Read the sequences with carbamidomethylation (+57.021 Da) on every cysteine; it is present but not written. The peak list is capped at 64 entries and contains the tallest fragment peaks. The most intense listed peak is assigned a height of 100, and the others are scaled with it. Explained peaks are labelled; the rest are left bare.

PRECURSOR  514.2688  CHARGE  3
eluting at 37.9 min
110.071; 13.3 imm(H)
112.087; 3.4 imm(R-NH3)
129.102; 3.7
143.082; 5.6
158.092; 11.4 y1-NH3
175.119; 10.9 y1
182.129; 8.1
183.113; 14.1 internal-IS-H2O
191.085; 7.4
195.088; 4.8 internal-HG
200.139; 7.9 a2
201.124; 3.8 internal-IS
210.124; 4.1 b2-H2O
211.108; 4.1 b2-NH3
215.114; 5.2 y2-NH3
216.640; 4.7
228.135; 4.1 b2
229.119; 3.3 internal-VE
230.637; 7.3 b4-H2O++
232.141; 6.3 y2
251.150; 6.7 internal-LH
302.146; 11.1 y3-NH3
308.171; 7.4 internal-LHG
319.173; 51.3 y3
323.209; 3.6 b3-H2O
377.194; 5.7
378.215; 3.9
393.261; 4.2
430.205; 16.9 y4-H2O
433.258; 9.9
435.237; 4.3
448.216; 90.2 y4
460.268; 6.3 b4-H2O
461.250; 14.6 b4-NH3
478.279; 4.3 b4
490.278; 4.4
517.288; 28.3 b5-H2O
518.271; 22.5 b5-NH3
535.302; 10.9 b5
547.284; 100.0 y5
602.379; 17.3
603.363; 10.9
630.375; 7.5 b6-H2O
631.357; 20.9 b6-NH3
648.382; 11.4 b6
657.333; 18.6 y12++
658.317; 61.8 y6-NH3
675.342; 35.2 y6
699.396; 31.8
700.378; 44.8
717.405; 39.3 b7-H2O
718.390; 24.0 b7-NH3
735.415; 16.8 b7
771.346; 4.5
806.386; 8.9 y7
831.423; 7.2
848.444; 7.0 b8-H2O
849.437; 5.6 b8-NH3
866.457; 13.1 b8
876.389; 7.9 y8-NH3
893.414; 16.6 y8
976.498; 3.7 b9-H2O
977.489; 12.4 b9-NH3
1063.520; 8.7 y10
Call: QVLHGISMQVESGR
Chance of being right: 99%
Theoretical neutral mass: 1539.7828 Da; Matched intensity: 82%; Cleavages seen: 11 of 13; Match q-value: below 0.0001; Protein match: ABC transporter ATP-binding protein (FUT82_10525, A0A0B7GYV7); Observed mass: 1539.785 Da; Order not shown by the fragments: Q1-V2, L3-H4

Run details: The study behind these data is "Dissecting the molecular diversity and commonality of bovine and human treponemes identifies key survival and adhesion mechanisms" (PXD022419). Sample conditions: organism: Treponema phagedenis; material: cell pellet. For digestion, trypsin was used. The mass spectrometer was Q Exactive.